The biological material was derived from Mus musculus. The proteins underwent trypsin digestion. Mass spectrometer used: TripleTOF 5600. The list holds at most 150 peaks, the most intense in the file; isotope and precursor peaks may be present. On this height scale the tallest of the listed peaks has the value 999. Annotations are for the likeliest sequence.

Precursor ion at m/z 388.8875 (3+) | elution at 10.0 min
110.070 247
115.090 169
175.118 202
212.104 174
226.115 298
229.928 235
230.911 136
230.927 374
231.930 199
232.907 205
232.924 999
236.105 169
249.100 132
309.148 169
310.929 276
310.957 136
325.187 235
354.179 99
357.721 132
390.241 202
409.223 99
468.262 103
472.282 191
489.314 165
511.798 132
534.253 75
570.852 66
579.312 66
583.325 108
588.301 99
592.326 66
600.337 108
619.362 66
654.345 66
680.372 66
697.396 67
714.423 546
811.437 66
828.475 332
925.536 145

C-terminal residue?
Arginine [R].

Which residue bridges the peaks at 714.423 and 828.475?
Subtraction gives 114.052, which matches the residue mass of asparagine (N) (114.043).

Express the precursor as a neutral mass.
1163.641 Da, the result of (m/z minus 1.00728) times 3.

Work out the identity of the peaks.
175.118: y1 +R
489.314: y4 +VSK
714.423: y6 +PQ
357.721: y6++
828.475: y7 +N
925.536: y8 +P
511.798: y9++ +P
472.282: y4-NH3
600.337: y5-NH3
697.396: y6-NH3
811.437: y7-NH3
325.187: int. PQV

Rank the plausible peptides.
AAPPNPQVSKR 99%

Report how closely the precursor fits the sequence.
Referenced to the computed m/z of 388.8876, the error is -0.4 ppm.

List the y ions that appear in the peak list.
y1, y4, y6, y7, y8 and y9.

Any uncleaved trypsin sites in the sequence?
Yes: after K10 (1 in all).